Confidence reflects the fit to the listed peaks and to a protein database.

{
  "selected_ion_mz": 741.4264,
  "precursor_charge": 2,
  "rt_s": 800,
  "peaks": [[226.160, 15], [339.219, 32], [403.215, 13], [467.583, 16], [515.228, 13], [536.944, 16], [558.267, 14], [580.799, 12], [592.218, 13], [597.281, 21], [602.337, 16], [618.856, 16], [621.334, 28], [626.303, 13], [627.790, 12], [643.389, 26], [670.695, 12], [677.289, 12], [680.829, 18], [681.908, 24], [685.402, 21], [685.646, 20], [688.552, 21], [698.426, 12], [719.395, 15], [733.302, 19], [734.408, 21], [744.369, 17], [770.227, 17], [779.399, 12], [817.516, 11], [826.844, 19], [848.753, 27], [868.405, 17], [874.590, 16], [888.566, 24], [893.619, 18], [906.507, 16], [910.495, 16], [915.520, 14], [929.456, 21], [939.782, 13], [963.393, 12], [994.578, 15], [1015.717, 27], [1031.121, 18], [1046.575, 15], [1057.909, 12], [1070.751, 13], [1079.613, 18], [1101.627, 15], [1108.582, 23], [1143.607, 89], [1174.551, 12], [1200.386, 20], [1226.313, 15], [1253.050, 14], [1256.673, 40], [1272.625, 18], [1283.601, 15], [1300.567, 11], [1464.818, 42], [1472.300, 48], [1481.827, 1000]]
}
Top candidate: PKIPSM(ox)STHIKVK, 90%
PTMs: oxidation on M6
Formula: C66H116N18O18S
Calculated monoisotopic mass: 1480.8436 Da
Precursor error: -3.6 ppm
Backbone bonds with an ion: 5 of 12
Protein match: Neurofilament heavy polypeptide (Nefh, P16884)
Location: 423-435
Organism: Rattus norvegicus
Peak identities:
1143.607	y10
1256.673	y11
1108.582	b10
1079.613	y10-CH4SO
618.856	b11++
1046.575	y9
226.160	b2

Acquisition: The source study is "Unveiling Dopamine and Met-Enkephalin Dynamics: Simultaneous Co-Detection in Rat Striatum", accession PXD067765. organism=Rattus norvegicus. Experimental condition: material: striatal slice releasate; extract: C18 microbead capture. No protease step here; the peptides were measured undigested. Instrument = timsTOF Pro 2.